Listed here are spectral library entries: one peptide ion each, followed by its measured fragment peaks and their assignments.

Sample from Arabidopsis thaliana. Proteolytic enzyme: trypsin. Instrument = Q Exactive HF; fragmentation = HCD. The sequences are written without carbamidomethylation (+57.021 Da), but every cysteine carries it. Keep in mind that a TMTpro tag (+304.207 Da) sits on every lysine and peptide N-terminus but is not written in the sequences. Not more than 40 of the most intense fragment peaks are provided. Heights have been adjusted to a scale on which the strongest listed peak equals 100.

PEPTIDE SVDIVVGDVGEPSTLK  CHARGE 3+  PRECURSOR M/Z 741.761
102.055 5 imm(E)
120.081 12
136.076 4
157.097 14 int VG
159.092 4
167.081 7 int PS-H2O
170.060 5
175.119 4
185.092 10 int PS
187.071 5 int GE
187.108 5
230.170 16
268.129 13 int VGE-H2O
272.124 23 int VGD
286.139 10 int VGE
305.214 12 intact tag
360.217 6
371.191 5 int VVGD
388.287 7
392.246 9 b1
409.750 16
425.271 10 y5++
451.319 79 y1
459.284 4
491.315 7 b2
550.388 4
564.403 29 y2
606.341 79 b3
665.451 19 y3
691.431 6 a4
718.422 5
719.425 100 b4
752.482 19 y4
790.501 4 a5
817.491 4
818.493 81 b5
849.535 49 y5
917.561 14 b6
1035.600 7 y7
1089.609 18 b8
Est. probability: 99%